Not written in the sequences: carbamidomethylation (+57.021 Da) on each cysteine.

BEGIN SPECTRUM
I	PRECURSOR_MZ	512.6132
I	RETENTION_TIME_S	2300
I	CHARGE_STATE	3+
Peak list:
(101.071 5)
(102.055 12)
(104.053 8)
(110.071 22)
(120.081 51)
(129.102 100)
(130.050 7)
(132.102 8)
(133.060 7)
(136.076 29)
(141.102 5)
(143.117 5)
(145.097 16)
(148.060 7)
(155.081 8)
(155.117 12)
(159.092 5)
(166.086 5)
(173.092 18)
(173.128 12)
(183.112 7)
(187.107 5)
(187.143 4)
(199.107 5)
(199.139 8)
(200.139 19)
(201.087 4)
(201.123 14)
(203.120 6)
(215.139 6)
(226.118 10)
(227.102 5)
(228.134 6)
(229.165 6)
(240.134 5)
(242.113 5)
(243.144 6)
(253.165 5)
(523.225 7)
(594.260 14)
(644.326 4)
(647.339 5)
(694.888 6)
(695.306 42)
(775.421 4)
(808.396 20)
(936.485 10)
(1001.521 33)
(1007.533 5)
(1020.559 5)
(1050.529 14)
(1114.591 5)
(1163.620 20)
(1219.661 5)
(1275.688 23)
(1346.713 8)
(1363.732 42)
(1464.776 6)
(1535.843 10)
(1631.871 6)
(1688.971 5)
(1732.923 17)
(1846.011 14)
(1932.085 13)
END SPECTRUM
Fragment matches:
523.225 y4
594.260 y5
695.306 y6
808.396 y7
936.485 y8
1050.529 y9
1163.620 y10
1363.732 y12
1464.776 y13
173.092 b2
1346.713 y12-17
155.081 b2-18
242.113 b3-18
145.097 a2
Best hit: ATSLINKITASRTC (near certain)
Chemical formula: C63H114N20O22S
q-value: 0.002
From protein: ABPA27 (Scgb1b27, Q91WB5)
Organism: Mus musculus

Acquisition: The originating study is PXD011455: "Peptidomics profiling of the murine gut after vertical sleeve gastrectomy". Taxon: Mus musculus. The study asks whether raised plasma GLP-1 and PYY after bariatric surgery come from changes in gut hormone production. Peptides were profiled in stomach, intestinal regions and pancreas of mice after vertical sleeve gastrectomy or sham surgery. Sample details: extract: 80% acetonitrile supernatant, HLB solid phase extraction, reduced and alkylated peptides. Enzyme: none (no digestion step). Which instrument? Q Exactive.